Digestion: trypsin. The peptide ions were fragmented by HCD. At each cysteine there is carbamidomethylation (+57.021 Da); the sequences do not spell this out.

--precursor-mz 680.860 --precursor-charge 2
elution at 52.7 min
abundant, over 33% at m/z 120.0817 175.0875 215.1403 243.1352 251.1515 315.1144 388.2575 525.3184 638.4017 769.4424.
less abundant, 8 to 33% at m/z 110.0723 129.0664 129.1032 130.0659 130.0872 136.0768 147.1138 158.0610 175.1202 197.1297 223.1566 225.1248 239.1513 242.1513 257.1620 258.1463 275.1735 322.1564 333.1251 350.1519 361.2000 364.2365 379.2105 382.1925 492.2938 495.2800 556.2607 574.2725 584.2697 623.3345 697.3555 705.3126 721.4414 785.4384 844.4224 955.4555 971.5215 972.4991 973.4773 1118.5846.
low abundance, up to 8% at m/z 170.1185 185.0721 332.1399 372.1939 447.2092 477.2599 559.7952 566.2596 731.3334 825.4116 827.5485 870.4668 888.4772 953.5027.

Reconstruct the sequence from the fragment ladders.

With m/z 680.860 and charge 2+, the precursor has a neutral mass of 1359.705 Da.

y series, read from the C-terminus, starting from water plus a proton (19.018):
y1 147.1138: +128.0960 = K
y2 275.1735: +128.0597 = Q
y3 388.2575: +113.0840 = L/I
y4 525.3184: +137.0609 = H
y5 638.4017: +113.0833 = L/I
y6 785.4384: +147.0367 = M(+15.99)
y7 971.5215: +186.0831 = W
y8 1118.5846: +147.0631 = F
Difference between MH+ and the last y ion: 242.13 = a gap that fits E + L/I, or K + N (order open)

b series, N-terminal residue first, counted from a proton (1.007):
b2 243.1352: +242.1279 = a gap that fits E + L/I, or K + N (order open)
b(n) 973.4773: +730.3421 = residues not identified by this step
Gap between the last b ion and the whole peptide (MH+, less water): 369.22 = residues not identified by this step

From these steps alone: {242.1279}FWM[Oxidation]LHLQK. Leu and Ile weigh the same, so both are written L.

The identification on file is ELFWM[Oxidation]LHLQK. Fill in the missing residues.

EL weighs 242.127, for the gap of 242.1279.
Peptide mass: 1359.701 Da (calculated).

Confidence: 0.95
Also possible: ELFW[Oxidation]MLHLQK, probability 0.05
Peak labels for the first candidate: [(215.1403, "a2"), (120.0817, "imm. F"), (525.3184, "y4"), (243.1352, "b2"), (388.2575, "y3"), (251.1515, "int LH"), (638.4017, "y5"), (971.5215, "y7"), (129.1032, "y1-H2O"), (258.1463, "y2-NH3"), (147.1138, "y1"), (225.1248, "b2-H2O"), (130.0872, "y1-NH3"), (364.2365, "int LHL"), (721.4414, "y6-CH4SO"), (257.1620, "y2-H2O"), (785.4384, "y6"), (110.0723, "imm. H"), (1118.5846, "y8"), (242.1513, "int LQ"), (275.1735, "y2"), (223.1566, "int LH-CO"), (973.4773, "b7"), (379.2105, "int HLQ"), (705.3126, "b5-H2O"), (584.2697, "int WM[Oxidation]LH"), (492.2938, "int LHLQ"), (955.4555, "b7-H2O"), (447.2092, "int WM[Oxidation]L"), (559.7952, "y8^2+"), (372.1939, "b3-H2O")]